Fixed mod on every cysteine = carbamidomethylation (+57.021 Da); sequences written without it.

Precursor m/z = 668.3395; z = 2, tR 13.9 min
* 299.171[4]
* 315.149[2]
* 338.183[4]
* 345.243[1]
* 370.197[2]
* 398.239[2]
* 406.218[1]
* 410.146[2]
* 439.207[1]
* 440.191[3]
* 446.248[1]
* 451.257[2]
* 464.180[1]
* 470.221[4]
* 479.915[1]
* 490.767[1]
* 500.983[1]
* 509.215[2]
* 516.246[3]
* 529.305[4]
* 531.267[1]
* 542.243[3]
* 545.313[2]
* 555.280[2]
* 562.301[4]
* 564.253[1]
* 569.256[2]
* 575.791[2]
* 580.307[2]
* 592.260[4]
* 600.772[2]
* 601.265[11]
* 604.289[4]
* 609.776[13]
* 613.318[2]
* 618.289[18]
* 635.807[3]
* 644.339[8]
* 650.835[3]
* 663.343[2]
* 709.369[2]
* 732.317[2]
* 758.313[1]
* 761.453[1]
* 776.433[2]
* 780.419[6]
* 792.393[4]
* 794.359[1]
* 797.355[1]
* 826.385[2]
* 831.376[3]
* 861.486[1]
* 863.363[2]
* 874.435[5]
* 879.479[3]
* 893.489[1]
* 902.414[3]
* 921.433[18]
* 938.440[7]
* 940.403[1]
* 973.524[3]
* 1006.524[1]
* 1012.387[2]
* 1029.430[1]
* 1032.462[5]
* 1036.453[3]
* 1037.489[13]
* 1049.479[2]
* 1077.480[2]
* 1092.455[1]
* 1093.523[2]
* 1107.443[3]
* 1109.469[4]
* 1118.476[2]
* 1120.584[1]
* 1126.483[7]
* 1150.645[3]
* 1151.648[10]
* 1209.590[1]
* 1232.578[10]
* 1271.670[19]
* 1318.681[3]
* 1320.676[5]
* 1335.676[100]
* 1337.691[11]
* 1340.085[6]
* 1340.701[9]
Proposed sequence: GQIVFM[Oxidation]N[Deamidated]REPK [possible]
Precursor neutral mass: 1334.664 Da
Marked peaks: 1335.676 = p, 1037.489 = y8, 644.339 = y5, 938.440 = y7, 874.435 = y7-CH4SO, 299.171 = b3, 529.305 = y4, 575.791 = y9²⁺, 545.313 = b5, 398.239 = b4

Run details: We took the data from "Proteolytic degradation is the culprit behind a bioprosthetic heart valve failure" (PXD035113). The sample material stems from Homo sapiens. The sample was digested using trypsin. The measurements were made on maXis.